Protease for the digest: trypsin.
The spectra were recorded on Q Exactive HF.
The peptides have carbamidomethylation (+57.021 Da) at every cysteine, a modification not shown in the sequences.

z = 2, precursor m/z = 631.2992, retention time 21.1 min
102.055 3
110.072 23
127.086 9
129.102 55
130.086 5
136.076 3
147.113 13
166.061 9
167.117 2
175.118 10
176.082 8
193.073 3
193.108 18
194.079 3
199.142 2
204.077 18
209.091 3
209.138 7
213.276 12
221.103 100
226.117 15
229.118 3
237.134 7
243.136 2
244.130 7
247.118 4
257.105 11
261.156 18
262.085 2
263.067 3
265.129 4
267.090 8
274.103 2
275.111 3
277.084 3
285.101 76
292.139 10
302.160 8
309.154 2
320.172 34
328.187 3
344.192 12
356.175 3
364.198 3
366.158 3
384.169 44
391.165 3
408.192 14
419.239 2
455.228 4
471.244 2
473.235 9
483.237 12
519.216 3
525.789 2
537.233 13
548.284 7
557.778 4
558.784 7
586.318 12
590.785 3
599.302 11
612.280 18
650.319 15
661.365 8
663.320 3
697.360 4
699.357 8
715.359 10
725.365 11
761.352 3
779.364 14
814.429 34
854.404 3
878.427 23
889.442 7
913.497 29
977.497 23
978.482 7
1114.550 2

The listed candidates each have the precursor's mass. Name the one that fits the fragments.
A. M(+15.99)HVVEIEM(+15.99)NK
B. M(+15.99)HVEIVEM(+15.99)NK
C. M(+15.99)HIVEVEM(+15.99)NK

(A)

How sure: almost certain
Peak identities:
- imm. E, 102.055
- imm. H, 110.072
- y1-H2O+, 129.102
- y1-NH3+, 130.086
- y1+, 147.113
- b2-CH4SO+, 221.103
- y2-NH3+, 244.130
- a2+, 257.105
- y2+, 261.156
- b2-H2O+, 267.090
- b2+, 285.101
- b3-CH4SO+, 320.172
- int. VVE, 328.187
- y3-CH4SO+, 344.192
- a3+, 356.175
- b3-H2O+, 366.158
- b3+, 384.169
- y3-NH3+, 391.165
- y3+, 408.192
- b4-CH4SO+, 419.239
- int. VEIE, 471.244
- y4-CH4SO+, 473.235
- b4+, 483.237
- y4+, 537.233
- b5-CH4SO+, 548.284
- y9++, 557.778
- y5-CH4SO+, 586.318
- parent-CH4SO++, 599.302
- b5+, 612.280
- y5+, 650.319
- b6-CH4SO+, 661.365
- y6-CH4SO+, 715.359
- b6+, 725.365
- y6-H2O+, 761.352
- y6+, 779.364
- y7-CH4SO+, 814.429
- b7+, 854.404
- y7+, 878.427
- y8-CH4SO+, 913.497
- y8+, 977.497
- y9+, 1114.550